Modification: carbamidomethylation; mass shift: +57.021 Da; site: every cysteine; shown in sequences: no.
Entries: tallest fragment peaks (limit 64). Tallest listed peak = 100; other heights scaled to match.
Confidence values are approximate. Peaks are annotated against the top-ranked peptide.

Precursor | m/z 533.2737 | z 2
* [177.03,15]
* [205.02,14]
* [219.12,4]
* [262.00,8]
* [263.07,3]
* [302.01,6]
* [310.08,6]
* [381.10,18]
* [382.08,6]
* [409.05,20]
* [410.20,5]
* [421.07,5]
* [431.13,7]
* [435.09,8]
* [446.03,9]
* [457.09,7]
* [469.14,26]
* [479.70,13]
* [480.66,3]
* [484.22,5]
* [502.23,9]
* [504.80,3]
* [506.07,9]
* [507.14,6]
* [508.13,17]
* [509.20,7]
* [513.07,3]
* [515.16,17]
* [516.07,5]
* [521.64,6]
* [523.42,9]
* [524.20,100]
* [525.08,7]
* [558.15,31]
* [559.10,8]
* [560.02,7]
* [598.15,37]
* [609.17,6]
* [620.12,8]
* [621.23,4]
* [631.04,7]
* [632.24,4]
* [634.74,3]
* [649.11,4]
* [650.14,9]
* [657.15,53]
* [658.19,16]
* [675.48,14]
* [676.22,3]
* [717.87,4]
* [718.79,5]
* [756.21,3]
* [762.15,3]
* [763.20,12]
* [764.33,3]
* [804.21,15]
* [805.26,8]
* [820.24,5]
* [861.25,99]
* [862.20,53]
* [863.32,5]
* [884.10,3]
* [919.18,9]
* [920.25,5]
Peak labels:
- 310.08: y2 +YK
- 457.09: y3 +F
- 558.15: y4 +T
- 657.15: y5 +V
- 804.21: y6 +F
- 861.25: y7 +G
- 205.02: b2 +GF
- 262.00: b3 +G
- 409.05: b4 +F
- 508.13: b5 +V
- 609.17: b6 +T
- 756.21: b7 +F
- 919.18: b8 +Y
- 177.03: a2
- 381.10: a4
- 524.20: precursor-18(2+)
- 410.20: b4 isotope
- 509.20: b5 isotope
- 559.10: y4 isotope
- 658.19: y5 isotope
- 805.26: y6 isotope
- 862.20: y7 isotope
- 920.25: b8 isotope
Suggested sequence: GFGFVTFYK, 0.99
Chemical formula: C55H72N10O12; Calculated monoisotopic mass: 1064.5331 Da; Mass error: -0.3 ppm; Backbone bonds with an ion: 7 of 8; Protein match: RRM domain-containing protein (KP509_34G070600, A0A8T2QLH4); Protein's organism: Ceratopteris richardii; Precursor neutral mass: 1064.533 Da; Order taken from the database: G1-F2

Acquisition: Species of origin: Ceratopteris richardii. The digestion used trypsin. Acquired on Orbitrap Fusion. Fragment masses are of low resolution, good to about 0.5 m/z.